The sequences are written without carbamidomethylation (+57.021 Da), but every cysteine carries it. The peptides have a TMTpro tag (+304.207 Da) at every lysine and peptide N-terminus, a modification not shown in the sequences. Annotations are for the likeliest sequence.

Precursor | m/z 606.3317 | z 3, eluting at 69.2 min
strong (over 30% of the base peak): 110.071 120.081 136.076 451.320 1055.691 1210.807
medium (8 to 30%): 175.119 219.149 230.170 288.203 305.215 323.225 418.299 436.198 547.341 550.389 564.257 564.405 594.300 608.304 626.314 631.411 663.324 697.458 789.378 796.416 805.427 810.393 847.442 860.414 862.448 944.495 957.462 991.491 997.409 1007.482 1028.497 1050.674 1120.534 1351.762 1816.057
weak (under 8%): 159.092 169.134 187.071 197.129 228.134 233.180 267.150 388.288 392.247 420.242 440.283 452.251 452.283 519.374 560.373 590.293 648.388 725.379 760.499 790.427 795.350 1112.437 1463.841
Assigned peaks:
451.320: y1 +K
550.389: y2 +V
697.458: y3 +F
418.299: b1 +L
547.341: b2 +E
805.427: b4 +EE
862.448: b5 +G
991.491: b6 +E
1120.534: b7 +E
648.388: a3
120.081: imm F
305.215: tag ion
Proposed sequence: LEEEGEEFVK, 99%
Elemental formula: C69[13C]14H131N13[15N]4O27; Theoretical neutral mass: 1815.9751 Da; Mass error: -1.0 ppm; Matched intensity: 31%; Bonds covered: 8 of 9; Order not fixed by the main ion series: none

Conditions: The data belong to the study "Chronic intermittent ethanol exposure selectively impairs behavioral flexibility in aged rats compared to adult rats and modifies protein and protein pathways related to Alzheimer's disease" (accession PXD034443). The biological source of the sample is Rattus norvegicus. Proteolytic enzyme: trypsin. MS instrument: Q Exactive HF.